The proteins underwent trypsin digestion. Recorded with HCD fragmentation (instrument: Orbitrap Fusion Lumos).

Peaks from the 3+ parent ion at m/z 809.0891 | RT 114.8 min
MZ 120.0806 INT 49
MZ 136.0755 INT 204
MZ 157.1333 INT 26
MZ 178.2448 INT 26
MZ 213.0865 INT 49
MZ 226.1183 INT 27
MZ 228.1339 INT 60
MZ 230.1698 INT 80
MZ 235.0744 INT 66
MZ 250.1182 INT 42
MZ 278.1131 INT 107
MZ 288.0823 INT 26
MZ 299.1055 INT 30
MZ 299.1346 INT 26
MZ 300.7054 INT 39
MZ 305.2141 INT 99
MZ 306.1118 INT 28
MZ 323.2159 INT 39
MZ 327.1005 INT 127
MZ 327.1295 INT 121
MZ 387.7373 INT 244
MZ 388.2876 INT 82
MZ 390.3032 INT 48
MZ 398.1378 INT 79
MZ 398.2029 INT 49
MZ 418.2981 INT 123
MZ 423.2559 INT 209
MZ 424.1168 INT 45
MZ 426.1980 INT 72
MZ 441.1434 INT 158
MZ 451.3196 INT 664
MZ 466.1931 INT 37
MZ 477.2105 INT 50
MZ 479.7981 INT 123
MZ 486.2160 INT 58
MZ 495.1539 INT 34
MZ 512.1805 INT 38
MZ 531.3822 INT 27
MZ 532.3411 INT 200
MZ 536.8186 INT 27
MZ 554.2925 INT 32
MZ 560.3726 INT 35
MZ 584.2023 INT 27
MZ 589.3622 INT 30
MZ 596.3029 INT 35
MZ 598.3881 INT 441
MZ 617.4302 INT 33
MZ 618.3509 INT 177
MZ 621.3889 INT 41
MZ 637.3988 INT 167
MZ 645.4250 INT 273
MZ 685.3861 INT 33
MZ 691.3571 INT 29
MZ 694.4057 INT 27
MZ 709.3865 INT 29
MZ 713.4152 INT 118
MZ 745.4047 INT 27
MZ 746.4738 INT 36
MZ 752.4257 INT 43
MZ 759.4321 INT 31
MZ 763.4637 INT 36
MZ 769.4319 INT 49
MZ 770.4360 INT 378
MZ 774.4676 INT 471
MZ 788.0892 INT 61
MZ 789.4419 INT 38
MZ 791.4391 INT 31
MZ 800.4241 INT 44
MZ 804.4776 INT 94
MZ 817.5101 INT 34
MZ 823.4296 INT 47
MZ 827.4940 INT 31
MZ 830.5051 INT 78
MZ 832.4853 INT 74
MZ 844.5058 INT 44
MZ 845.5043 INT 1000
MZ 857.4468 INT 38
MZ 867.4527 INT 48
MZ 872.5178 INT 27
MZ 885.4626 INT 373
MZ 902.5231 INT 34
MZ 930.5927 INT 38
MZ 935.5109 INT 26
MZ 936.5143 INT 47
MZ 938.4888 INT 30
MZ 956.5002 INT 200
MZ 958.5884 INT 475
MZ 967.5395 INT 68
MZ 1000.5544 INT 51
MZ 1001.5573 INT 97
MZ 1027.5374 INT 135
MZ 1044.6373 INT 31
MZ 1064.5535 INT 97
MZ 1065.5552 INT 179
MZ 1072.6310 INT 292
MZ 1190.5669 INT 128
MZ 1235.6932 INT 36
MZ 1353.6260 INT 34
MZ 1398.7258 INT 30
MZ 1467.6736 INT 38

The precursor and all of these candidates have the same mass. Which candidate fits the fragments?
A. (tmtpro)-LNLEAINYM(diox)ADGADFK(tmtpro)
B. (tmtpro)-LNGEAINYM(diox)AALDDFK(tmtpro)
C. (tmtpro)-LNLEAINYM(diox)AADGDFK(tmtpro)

C fits best.

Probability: 90%
Labelled peaks:
120.0806,imm. F
136.0755,imm. Y
228.1339,internal-NL
235.0744,internal-M(diox)A
250.1182,internal-NY-CO
278.1131,internal-NY
288.0823,internal-DGD
299.1055,internal-YM(diox)-CO
305.2141,intact tag
306.1118,internal-M(diox)AA
327.1005,internal-YM(diox)
390.3032,a1
398.1378,internal-YM(diox)A
418.2981,b1
441.1434,internal-NYM(diox)
451.3196,y1
512.1805,internal-NYM(diox)A
532.3411,b2
598.3881,y2
617.4302,a3
645.4250,b3
713.4152,y3
746.4738,a4
752.4257,y4-H2O
770.4360,y4
774.4676,b4
817.5101,a5
827.4940,b5-H2O
845.5043,b5
867.4527,y5-H2O
885.4626,y5
930.5927,a6
938.4888,y6-H2O
956.5002,y6
958.5884,b6
1027.5374,y7
1044.6373,a7
1072.6310,b7
1190.5669,y8
1235.6932,b8
1353.6260,y9
1398.7258,b9
1467.6736,y10